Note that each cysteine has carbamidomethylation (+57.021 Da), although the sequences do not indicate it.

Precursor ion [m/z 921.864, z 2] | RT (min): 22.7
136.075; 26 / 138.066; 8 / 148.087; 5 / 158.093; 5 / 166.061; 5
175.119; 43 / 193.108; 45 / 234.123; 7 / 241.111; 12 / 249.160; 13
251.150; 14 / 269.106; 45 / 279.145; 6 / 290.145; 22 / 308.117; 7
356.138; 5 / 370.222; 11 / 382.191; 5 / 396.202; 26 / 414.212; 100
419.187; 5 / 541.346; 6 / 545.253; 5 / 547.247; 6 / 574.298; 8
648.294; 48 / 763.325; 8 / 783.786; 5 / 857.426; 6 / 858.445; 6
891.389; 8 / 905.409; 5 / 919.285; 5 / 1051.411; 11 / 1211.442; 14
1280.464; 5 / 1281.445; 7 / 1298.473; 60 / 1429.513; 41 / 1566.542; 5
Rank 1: YLHMSCCQDTQEDR
Estimated confidence: firm
Mods: only the fixed ones
Formula: C72H111N23O28S3
Explained intensity: 79%
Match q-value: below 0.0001
Order not fixed by the main ion series: Y1-L2, C7-Q8
Fragment ions: 175.12 -> y1 +R, 290.15 -> y2 +D, 419.19 -> y3 +E, 547.25 -> y4 +Q, 648.29 -> y5 +T, 763.33 -> y6 +D, 1051.41 -> y8 +CQ, 1211.44 -> y9 +C, 1298.47 -> y10 +S, 1429.51 -> y11 +M, 783.79 -> y12++ +H, 414.21 -> b3 +YLH, 545.25 -> b4 +M, 158.09 -> y1-NH3, 1280.46 -> y10-H2O, 1281.45 -> y10-NH3, 396.20 -> b3-H2O, 249.16 -> a2, 241.11 -> internal-HM-CO, 251.15 -> internal-LH, 269.11 -> internal-HM, 356.14 -> internal-HMS, 382.19 -> internal-LHM, 136.08 -> immonium Y

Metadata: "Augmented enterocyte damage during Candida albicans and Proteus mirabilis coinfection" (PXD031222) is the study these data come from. Species in the dataset: Candida albicans and Proteus mirabilis HI4320. Protein digestion was performed with trypsin. Analysis was carried out on Q Exactive HF.